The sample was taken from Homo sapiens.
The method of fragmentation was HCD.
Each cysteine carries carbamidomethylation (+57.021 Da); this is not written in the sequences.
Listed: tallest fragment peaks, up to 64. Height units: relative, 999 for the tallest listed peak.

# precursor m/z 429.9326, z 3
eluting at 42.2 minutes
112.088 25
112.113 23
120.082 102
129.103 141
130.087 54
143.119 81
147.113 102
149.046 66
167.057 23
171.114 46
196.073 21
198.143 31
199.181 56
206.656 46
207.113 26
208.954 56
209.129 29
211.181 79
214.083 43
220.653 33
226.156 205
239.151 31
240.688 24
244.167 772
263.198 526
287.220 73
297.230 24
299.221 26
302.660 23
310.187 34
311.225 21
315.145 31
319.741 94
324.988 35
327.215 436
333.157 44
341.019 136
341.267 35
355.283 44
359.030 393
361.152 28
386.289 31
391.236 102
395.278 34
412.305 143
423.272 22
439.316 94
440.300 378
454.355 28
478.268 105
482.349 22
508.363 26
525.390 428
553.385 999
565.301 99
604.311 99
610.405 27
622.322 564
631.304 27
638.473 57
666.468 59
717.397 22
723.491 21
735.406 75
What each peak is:
R-NH3 immonium 112.09
F immonium 120.08
y1-H2O 129.10
y1-NH3 130.09
a2 143.12
y1 147.11
b2 171.11
b4^2+ 220.65
y2-H2O 226.16
y2 244.17
a3 299.22
y6-H2O^2+ 302.66
b3-NH3 310.19
b3 327.22
y3 391.24
a4 412.31
b4-NH3 423.27
b4 440.30
y4 478.27
a5 525.39
b5 553.39
y5 565.30
y6-H2O 604.31
y6 622.32
a6 638.47
b6 666.47
y7-H2O 717.40
b7 723.49
y7 735.41
Interpretation: LGRILIGSSFPK
Conf.: secure, 99%
Mods: none; Explained intensity: 69%; Cleavages seen: 10 of 11; Organism: Homo sapiens; Neutral mass: 1286.776 Da